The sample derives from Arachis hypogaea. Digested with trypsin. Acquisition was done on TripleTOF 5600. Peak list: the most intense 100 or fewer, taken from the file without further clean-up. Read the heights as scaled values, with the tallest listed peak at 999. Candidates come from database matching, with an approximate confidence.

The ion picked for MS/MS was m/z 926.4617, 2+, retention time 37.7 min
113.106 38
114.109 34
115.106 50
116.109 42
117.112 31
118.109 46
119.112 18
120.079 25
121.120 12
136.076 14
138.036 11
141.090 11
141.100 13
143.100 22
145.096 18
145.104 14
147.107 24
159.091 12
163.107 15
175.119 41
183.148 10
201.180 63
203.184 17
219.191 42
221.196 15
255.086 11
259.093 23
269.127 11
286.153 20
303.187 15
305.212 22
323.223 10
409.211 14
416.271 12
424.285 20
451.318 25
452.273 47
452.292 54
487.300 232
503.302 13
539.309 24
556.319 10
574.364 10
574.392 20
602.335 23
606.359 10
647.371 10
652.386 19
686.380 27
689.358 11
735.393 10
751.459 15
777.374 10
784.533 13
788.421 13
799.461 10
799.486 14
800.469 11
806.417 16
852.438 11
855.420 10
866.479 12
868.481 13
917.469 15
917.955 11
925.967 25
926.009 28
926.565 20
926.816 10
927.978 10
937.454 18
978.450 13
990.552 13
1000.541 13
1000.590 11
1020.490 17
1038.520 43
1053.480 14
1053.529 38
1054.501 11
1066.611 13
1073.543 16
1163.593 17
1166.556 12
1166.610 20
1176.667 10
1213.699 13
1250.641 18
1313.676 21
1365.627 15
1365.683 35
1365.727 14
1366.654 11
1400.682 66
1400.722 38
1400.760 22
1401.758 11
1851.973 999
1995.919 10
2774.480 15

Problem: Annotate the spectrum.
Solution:
| m/z | ion |
|---|---|
| 175.119 | y1 +R |
| 487.300 | y4 +AIQ |
| 602.335 | y5 +N[Deamidated] |
| 689.358 | y6 +S |
| 1053.480 | y9 +SNY |
| 1400.682 | y12 +SFL |
| 452.273 | b1 +[iTRAQ8plex]-F |
| 539.309 | b2 +S |
| 686.380 | b3 +F |
| 799.461 | b4 +L |
| 1000.541 | b6 +SN |
| 1163.593 | b7 +Y |
| 1250.641 | b8 +S |
| 1365.683 | b9 +N[Deamidated] |
| 286.153 | y2-NH3 |
| 868.481 | b5-H2O |
| 424.285 | a1 |
| 917.469 | precursor-H2O++ |
| 917.955 | precursor-NH3++ |
| 136.076 | immonium Y |
| 305.212 | intact tag |
| 113.106 | reporter |
| 114.109 | reporter |
| 115.106 | reporter |
| 116.109 | reporter |
| 117.112 | reporter |
| 118.109 | reporter |
| 119.112 | reporter |
| 121.120 | reporter |

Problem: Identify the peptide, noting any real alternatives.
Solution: [iTRAQ8plex]-FSFLSNYSN[Deamidated]AIQR (prob. 99%)

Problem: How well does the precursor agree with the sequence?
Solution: The mass error is -20.6 ppm, as the calculated m/z is 926.4808.

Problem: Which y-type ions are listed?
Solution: y1, y4, y5, y6, y9 and y12.

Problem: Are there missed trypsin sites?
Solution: No missed cleavages.